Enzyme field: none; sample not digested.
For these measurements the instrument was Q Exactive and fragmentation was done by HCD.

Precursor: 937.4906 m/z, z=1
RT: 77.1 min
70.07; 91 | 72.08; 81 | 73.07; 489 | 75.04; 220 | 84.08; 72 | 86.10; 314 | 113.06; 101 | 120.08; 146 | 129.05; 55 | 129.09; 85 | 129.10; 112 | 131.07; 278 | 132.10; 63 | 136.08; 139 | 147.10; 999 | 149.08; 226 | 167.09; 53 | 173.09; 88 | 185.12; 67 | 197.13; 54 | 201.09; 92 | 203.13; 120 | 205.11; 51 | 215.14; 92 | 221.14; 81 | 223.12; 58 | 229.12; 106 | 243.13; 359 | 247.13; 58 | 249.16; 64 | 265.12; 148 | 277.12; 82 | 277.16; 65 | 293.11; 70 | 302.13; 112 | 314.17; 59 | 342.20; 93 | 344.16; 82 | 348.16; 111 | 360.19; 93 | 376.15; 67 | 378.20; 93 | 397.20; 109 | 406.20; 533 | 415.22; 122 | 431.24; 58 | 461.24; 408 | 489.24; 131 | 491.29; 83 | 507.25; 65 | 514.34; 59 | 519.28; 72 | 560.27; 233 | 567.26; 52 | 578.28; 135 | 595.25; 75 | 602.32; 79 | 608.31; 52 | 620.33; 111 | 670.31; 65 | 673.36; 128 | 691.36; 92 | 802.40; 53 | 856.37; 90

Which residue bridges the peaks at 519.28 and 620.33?
Difference 101.05, in line with threonine (T) (residue mass 101.05).

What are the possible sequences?
LEYLTAEV
Posterior probability: 0.95
Next best: nothing close

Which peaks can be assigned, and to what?
72.08 [Imm-V], 86.10 [Imm-L/I], 136.08 [Imm-Y], 215.14 [a2], 229.12 [y2-H2O], 243.13 [b2], 247.13 [y2], 302.13 [int. TAE], 378.20 [a3], 406.20 [b3], 415.22 [int. LTAE], 491.29 [a4], 507.25 [int. EYLT], 519.28 [b4], 602.32 [b5-H2O], 620.33 [b5], 673.36 [b6-H2O], 691.36 [b6], 802.40 [b7-H2O]

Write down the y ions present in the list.
y2.

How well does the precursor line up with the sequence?
Using the theoretical m/z of 937.4877, one obtains an error of +3.1 ppm.